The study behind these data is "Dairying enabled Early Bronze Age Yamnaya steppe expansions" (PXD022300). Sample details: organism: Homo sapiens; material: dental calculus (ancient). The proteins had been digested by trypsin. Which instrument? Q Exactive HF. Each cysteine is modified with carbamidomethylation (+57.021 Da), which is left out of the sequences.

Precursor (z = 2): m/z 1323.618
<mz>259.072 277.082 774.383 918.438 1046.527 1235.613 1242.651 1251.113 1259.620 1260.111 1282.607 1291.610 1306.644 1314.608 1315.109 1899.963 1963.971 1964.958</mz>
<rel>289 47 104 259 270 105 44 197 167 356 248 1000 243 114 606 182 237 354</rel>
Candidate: EM[Oxidation]YDKPANEFVAGFIGSPAM[Oxidation]NLGR, probability 90%
Mods: oxidation on M2 and oxidation on M20
Chemical formula: C116H176N30O37S2
Intensity explained: 73%
Bonds covered: 7 of 23
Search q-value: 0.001
Observed mass: 2645.221 Da
Order taken from the database: E1-M2, Y3-D4, P6-V11, G13-I15, G16-S17, P18-R24
Annotation:
774.383  y7
918.438  y9
1235.613  y12
1306.644  y13
1963.971  y19
1046.527  y20++
277.082  b2
1242.651  y13-CH4SO
1899.963  y19-CH4SO
259.072  b2-H2O
1291.610  precursor-CH4SO++
1314.608  precursor-H2O++
1315.109  precursor-NH3++